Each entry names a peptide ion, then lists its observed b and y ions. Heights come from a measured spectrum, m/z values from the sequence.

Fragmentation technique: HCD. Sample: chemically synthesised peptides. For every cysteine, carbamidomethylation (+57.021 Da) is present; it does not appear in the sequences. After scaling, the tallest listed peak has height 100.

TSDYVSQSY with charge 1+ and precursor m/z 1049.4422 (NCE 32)
• 182.081 / 12 (y1)
• 189.087 / 9 (b2)
• 269.113 / 11 (y2)
• 304.114 / 100 (b3)
• 397.172 / 3 (y3)
• 467.177 / 45 (b4)
• 566.246 / 12 (b5)
• 653.278 / 3 (b6)

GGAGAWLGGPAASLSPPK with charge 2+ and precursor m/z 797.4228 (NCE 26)
• 147.113 / 1 (y1)
• 243.109 / 3 (b4)
• 244.166 / 3 (y2)
• 314.146 / 16 (b5)
• 341.218 / 30 (y3)
• 428.250 / 8 (y4)
• 500.225 / 22 (b6)
• 541.334 / 2 (y5)
• 613.309 / 23 (b7)
• 628.366 / 6 (y6)
• 640.854 / 7 (y13 2+)
• 670.331 / 5 (b8)
• 699.404 / 3 (y7)
• 727.352 / 4 (b9)
• 867.493 / 15 (y9)
• 924.515 / 21 (y10)
• 966.479 / 2 (b12)
• 981.536 / 100 (y11)
• 1094.620 / 44 (y12)
• 1166.595 / 1 (b14)
• 1253.627 / 5 (b15)
• 1280.700 / 20 (y13)
• 1351.737 / 1 (y14)

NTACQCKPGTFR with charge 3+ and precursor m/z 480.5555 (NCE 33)
• 175.119 / 11 (y1)
• 216.098 / 15 (b2)
• 287.135 / 1 (b3)
• 289.158 / 12 (y5 2+)
• 322.187 / 3 (y2)
• 353.206 / 2 (y6 2+)
• 423.235 / 3 (y3)
• 433.221 / 7 (y7 2+)
• 480.257 / 21 (y4)
• 497.250 / 5 (y8 2+)
• 577.309 / 100 (y5)
• 612.784 / 32 (y10 2+)
• 663.308 / 7 (y11 2+)
• 705.404 / 10 (y6)
• 865.435 / 14 (y7)
• 993.493 / 7 (y8)

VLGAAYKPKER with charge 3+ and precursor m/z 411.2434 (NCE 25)
• 175.119 / 2 (y1)
• 213.160 / 8 (b2)
• 410.737 / 3 (y6 2+)
• 446.256 / 6 (y7 2+)
• 481.775 / 4 (y8 2+)
• 510.285 / 100 (y9 2+)
• 529.309 / 11 (y4)
• 566.827 / 28 (y10 2+)
• 657.404 / 3 (y5)
• 820.468 / 2 (y6)

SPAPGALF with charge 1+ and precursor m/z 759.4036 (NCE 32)
• 185.092 / 11 (b2)
• 256.129 / 15 (b3)
• 279.170 / 6 (y2)
• 407.229 / 2 (y4)
• 410.203 / 3 (b5)
• 481.241 / 19 (b6)
• 504.282 / 100 (y5)
• 575.319 / 6 (y6)
• 594.325 / 14 (b7)
• 672.372 / 5 (y7)

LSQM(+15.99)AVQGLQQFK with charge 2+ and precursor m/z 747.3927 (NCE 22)
• 147.113 / 18 (y1)
• 294.181 / 36 (y2)
• 329.182 / 9 (b3)
• 422.240 / 36 (y3)
• 476.217 / 27 (b4)
• 547.254 / 27 (b5)
• 550.298 / 45 (y4)
• 646.323 / 55 (b6)
• 647.335 / 91 (y11 2+)
• 663.382 / 9 (y5)
• 690.851 / 36 (y12 2+)
• 720.404 / 100 (y6)
• 774.381 / 45 (b7)
• 848.462 / 100 (y7)
• 944.487 / 27 (b9)
• 947.531 / 45 (y8)
• 1018.568 / 36 (y9)
• 1072.546 / 18 (b10)
• 1165.603 / 27 (y10)
• 1200.604 / 18 (b11)
• 1347.673 / 9 (b12)

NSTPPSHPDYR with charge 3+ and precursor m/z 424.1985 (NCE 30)
• 175.119 / 5 (y1)
• 202.082 / 14 (b2)
• 275.635 / 18 (y4 2+)
• 338.182 / 100 (y2)
• 344.164 / 13 (y5 2+)
• 387.680 / 7 (y6 2+)
• 436.206 / 56 (y7 2+)
• 453.209 / 4 (y3)
• 484.733 / 86 (y8 2+)
• 550.262 / 43 (y4)
• 687.321 / 8 (y5)
• 774.353 / 14 (y6)
• 871.406 / 42 (y7)
• 968.458 / 3 (y8)

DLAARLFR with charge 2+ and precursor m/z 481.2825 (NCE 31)
• 175.119 / 18 (y1)
• 229.118 / 17 (b2)
• 296.190 / 1 (y4 2+)
• 300.155 / 5 (b3)
• 322.187 / 3 (y2)
• 331.708 / 2 (y5 2+)
• 367.227 / 6 (y6 2+)
• 423.769 / 100 (y7 2+)
• 435.271 / 7 (y3)
• 527.294 / 3 (b5)
• 640.378 / 3 (b6)
• 733.447 / 2 (y6)
• 787.446 / 8 (b7)

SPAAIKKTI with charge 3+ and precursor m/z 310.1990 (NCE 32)
• 132.102 / 36 (y1)
• 185.092 / 25 (b2)
• 233.150 / 42 (y2)
• 256.129 / 31 (b3)
• 301.715 / 22 (y5 2+)
• 327.166 / 13 (b4)
• 337.234 / 30 (y6 2+)
• 361.245 / 82 (y3)
• 372.753 / 36 (y7 2+)
• 421.279 / 21 (y8 2+)
• 489.340 / 100 (y4)
• 602.424 / 31 (y5)
• 673.461 / 27 (y6)
• 744.498 / 21 (y7)

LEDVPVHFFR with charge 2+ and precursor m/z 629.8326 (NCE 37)
• 175.119 / 13 (y1)
• 243.134 / 30 (b2)
• 322.187 / 6 (y2)
• 353.195 / 3 (y5 2+)
• 358.161 / 54 (b3)
• 401.722 / 11 (y6 2+)
• 469.256 / 13 (y3)
• 606.315 / 23 (y4)
• 705.383 / 11 (y5)
• 802.436 / 100 (y6)
• 901.504 / 15 (y7)
• 1016.531 / 19 (y8)
• 1145.574 / 5 (y9)

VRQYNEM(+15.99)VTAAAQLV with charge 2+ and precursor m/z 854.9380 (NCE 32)
• 118.086 / 24 (y1)
• 231.170 / 53 (y2)
• 256.177 / 11 (b2)
• 359.229 / 13 (y3)
• 384.235 / 19 (b3)
• 469.213 / 67 (b7 2+)
• 518.748 / 24 (b8 2+)
• 547.299 / 16 (b4)
• 569.271 / 97 (b9 2+)
• 604.790 / 89 (b10 2+)
• 640.309 / 100 (b11 2+)
• 661.342 / 24 (b5)
• 675.827 / 30 (b12 2+)
• 790.384 / 27 (b6)
• 796.398 / 23 (b14 2+)
• 937.420 / 41 (b7)
• 1036.488 / 49 (b8)
• 1137.536 / 36 (b9)
• 1208.573 / 61 (b10)
• 1279.610 / 61 (b11)
• 1350.647 / 74 (b12)
• 1478.706 / 36 (b13)

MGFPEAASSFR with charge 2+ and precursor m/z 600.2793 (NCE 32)
• 175.119 / 3 (y1)
• 189.069 / 21 (b2)
• 336.138 / 14 (b3)
• 409.219 / 3 (y3)
• 432.714 / 84 (y8 2+)
• 496.251 / 11 (y4)
• 506.248 / 8 (y9 2+)
• 567.289 / 16 (y5)
• 638.326 / 44 (y6)
• 767.368 / 27 (y7)
• 864.421 / 100 (y8)
• 1011.489 / 2 (y9)
• 1068.511 / 11 (y10)

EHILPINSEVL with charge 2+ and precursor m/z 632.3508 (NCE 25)
• 132.102 / 9 (y1)
• 231.170 / 28 (y2)
• 267.109 / 3 (b2)
• 380.193 / 10 (b3)
• 409.232 / 12 (b7 2+)
• 447.245 / 1 (y4)
• 452.748 / 17 (b8 2+)
• 493.277 / 27 (b4)
• 517.269 / 30 (b9 2+)
• 566.803 / 16 (b10 2+)
• 590.330 / 2 (b5)
• 703.414 / 13 (b6)
• 771.425 / 11 (y7)
• 817.457 / 18 (b7)
• 904.489 / 10 (b8)
• 1033.531 / 100 (b9)
• 1132.600 / 14 (b10)